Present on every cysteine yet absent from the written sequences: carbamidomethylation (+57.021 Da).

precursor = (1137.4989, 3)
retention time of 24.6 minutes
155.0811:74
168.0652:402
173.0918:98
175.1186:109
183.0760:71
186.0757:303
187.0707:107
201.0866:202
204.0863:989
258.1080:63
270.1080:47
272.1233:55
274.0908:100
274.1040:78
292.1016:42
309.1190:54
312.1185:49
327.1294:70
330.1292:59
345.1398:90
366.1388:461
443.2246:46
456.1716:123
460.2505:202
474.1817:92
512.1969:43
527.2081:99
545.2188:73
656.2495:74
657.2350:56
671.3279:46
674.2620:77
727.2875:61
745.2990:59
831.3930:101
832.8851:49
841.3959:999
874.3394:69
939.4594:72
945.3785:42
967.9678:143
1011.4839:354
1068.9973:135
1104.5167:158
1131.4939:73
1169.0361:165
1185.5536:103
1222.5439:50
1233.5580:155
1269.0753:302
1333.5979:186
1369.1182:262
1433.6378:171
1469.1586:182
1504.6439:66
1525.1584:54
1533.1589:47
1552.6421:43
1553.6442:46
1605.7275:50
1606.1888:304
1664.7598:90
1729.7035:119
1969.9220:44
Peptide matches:
1. EASGEAEAEAEEADSGPVPGGERPAGEGQGEPTSR, almost certain
Calculated mass: 3409.4778 Da
Precursor error: -0.9 ppm
Bonds covered: 20 of 34
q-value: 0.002
Precursor neutral mass: 3409.475 Da
Annotation:
- y1+, 175.1186
- y4+, 460.2505
- y8+, 831.3930
- y12+, 1185.5536
- y13++, 671.3279
- y17++, 841.3959
- y19++, 939.4594
- y20++, 967.9678
- y21++, 1011.4839
- y22++, 1068.9973
- y23++, 1104.5167
- y24++, 1169.0361
- y25++, 1233.5580
- y26++, 1269.0753
- y27++, 1333.5979
- y28++, 1369.1182
- y29++, 1433.6378
- y30++, 1469.1586
- b2+, 201.0866
- b4+, 345.1398
- b5+, 474.1817
- b6+, 545.2188
- b7+, 674.2620
- b8+, 745.2990
- b9+, 874.3394
- b10+, 945.3785
- b18+, 1729.7035
- y4-NH3+, 443.2246
- y17-NH3+, 1664.7598
- y17-NH3++, 832.8851
- y31-NH3++, 1525.1584
- b2-H2O+, 183.0760
- b3-H2O+, 270.1080
- b4-H2O+, 327.1294
- b5-H2O+, 456.1716
- b6-H2O+, 527.2081
- b7-H2O+, 656.2495
- b8-H2O+, 727.2875
- a2+, 173.0918
- parent-H2O+++, 1131.4939
- int(GP), 155.0811
- int(GE), 187.0707
- int(GEA), 258.1080
- int(AEA), 272.1233
- int(SGE), 274.1040
- int(EAE-H2O), 312.1185
- int(EAE), 330.1292

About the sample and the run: Proteins were digested with trypsin. Tandem mass spectra were obtained by HCD.